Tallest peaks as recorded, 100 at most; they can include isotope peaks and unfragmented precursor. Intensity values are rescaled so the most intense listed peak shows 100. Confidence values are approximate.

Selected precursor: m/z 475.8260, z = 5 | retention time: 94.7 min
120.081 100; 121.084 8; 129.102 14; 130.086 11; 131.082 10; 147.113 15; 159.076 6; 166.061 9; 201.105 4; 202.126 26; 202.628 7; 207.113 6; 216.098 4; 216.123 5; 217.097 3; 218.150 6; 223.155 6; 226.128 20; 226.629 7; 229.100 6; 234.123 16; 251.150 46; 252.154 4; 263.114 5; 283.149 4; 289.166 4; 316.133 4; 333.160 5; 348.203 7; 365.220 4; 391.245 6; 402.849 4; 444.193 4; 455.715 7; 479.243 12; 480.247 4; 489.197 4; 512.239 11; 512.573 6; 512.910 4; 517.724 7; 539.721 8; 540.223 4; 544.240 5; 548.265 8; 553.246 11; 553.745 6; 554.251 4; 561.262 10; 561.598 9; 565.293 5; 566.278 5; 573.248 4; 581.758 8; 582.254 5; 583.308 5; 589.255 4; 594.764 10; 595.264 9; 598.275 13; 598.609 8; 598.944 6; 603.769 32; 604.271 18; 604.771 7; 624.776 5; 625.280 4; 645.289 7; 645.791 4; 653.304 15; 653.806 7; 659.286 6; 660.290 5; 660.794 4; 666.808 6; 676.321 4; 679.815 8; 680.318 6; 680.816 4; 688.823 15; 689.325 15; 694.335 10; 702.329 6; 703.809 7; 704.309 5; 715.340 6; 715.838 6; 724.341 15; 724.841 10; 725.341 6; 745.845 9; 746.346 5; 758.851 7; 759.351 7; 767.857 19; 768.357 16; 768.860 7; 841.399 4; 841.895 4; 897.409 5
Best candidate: LHPMSQFSAAVTALNSESTFAK plus a calcium ion in place of two protons (+37.947 Da), site not determined
Match confidence: 0.90
Species: Trichoplusia ni | Neutral mass: 2374.094 Da
Peak labels: [(120.081, "imm(F)"), (121.084, "imm(F) 13C"), (129.102, "y1-H2O"), (130.086, "y1-NH3"), (131.082, "internal SA-CO"), (147.113, "y1"), (159.076, "internal SA"), (201.105, "internal PM-CO"), (216.098, "internal SQ"), (218.150, "y2"), (223.155, "a2"), (229.100, "internal PM"), (251.150, "b2"), (252.154, "b2 13C"), (316.133, "internal PMS"), (348.203, "b3"), (365.220, "y3"), (444.193, "internal PMSQ"), (455.715, "b8-H2O++"), (479.243, "b4"), (480.247, "b4 13C"), (517.724, "y9++"), (544.240, "y10-H2O++"), (548.265, "b5-H2O"), (553.246, "y10++"), (553.745, "y10++ 13C"), (554.251, "y10++ 13C2"), (566.278, "b5"), (594.764, "y11-H2O++"), (595.264, "y11-H2O++ 13C"), (603.769, "y11++"), (604.271, "y11++ 13C"), (604.771, "y11++ 13C2"), (653.304, "y12++"), (653.806, "y12++ 13C"), (676.321, "b6-H2O"), (679.815, "y13-H2O++"), (680.318, "y13-H2O++ 13C"), (680.816, "y13-H2O++ 13C2"), (688.823, "y13++"), (689.325, "y13++ 13C"), (694.335, "b6"), (715.340, "y14-H2O++"), (715.838, "y14-H2O++ 13C"), (724.341, "y14++"), (724.841, "y14++ 13C"), (725.341, "y14++ 13C2"), (758.851, "y15-H2O++"), (759.351, "y15-NH3++"), (767.857, "y15++"), (768.357, "y15++ 13C"), (768.860, "y15++ 13C2"), (841.399, "b7")]

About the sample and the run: The biological source of the sample is Trichoplusia ni. Experimental condition: strain: High Five cells; material: purified recombinant human UBR4/KCMF1/CALM1 complex with copurified insect proteins; extract: HisTrap affinity and size-exclusion purification. The digestion used trypsin. MS2 spectra: HCD, acquired on Orbitrap Exploris 480.